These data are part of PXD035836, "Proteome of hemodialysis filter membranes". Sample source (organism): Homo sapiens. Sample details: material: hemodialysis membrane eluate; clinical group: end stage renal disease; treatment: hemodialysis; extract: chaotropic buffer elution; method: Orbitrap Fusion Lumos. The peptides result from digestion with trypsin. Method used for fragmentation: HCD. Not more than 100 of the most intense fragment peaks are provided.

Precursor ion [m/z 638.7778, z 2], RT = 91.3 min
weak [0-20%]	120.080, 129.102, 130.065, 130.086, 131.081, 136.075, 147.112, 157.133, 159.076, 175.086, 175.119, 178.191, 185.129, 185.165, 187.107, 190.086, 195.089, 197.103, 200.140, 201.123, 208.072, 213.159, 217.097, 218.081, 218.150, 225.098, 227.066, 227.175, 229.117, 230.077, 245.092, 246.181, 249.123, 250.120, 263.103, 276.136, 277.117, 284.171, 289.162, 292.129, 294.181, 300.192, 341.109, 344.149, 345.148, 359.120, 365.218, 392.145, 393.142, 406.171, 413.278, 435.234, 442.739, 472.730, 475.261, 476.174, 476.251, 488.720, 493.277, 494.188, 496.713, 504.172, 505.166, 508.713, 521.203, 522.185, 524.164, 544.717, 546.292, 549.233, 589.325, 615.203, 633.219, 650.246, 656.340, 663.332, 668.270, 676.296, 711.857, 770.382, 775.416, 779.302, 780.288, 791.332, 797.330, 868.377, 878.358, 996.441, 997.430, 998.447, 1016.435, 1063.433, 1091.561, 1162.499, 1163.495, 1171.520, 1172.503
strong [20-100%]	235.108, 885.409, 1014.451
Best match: DFEDNYQFAK [99%]
Modifications: none
Molecular formula: C58H77N13O20
Cleavages seen: 8 of 9
Taxon: Homo sapiens
Annotated peaks: a2 = 235.108, y8 = 1014.451, y7 = 885.409, y3 = 365.218, imm(F) = 120.080, b2 = 263.103, y1 = 147.112, y5 = 656.340, y6 = 770.382, y4 = 493.277, y1-H2O = 129.102, y2 = 218.150, y4-NH3 = 476.251, y8-H2O = 996.441, imm(Y) = 136.075, y8-NH3 = 997.430, y1-NH3 = 130.086, YQ internal = 292.129, EDN-H2O internal = 341.109, b3 = 392.145, DN internal = 230.077, b2-H2O = 245.092, y7-NH3 = 868.377, y2-NH3 = 201.123, EDNY internal = 522.185, EDN internal = 359.120, FE internal = 277.117, DNY internal = 393.142, FE-CO internal = 249.123, NYQ internal = 406.171, QF internal = 276.136, y2-H2O = 200.140